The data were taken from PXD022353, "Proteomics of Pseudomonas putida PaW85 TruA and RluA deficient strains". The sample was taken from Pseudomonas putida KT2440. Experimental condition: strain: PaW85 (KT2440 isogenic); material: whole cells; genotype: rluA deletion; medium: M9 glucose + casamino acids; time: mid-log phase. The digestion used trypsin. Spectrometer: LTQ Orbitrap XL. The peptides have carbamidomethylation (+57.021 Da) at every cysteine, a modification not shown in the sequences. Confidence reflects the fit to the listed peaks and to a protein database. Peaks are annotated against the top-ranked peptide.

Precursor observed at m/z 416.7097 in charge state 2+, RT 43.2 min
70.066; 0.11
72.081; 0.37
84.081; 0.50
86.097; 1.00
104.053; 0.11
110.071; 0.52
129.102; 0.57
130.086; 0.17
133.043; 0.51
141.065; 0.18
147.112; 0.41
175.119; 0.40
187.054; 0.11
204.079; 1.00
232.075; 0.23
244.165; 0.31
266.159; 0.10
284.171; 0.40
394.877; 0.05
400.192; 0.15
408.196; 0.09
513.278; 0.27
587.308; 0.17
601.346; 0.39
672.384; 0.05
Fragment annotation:
- y1 +K, 147.112
- y2 +H, 284.171
- y5 +GFI, 601.346
- y6 +A, 672.384
- b2 +CA, 232.075
- y1-18, 129.102
- y1-17, 130.086
- y2-18, 266.159
- a1, 133.043
- a2, 204.079
- precursor-17^2, 408.196
- immonium K-17, 84.081
- immonium L/I, 86.097
- immonium H, 110.071
Assignment: CAGFIHK (50%); else CAGFLHK (50%)
Leucine and isoleucine cannot be told apart here.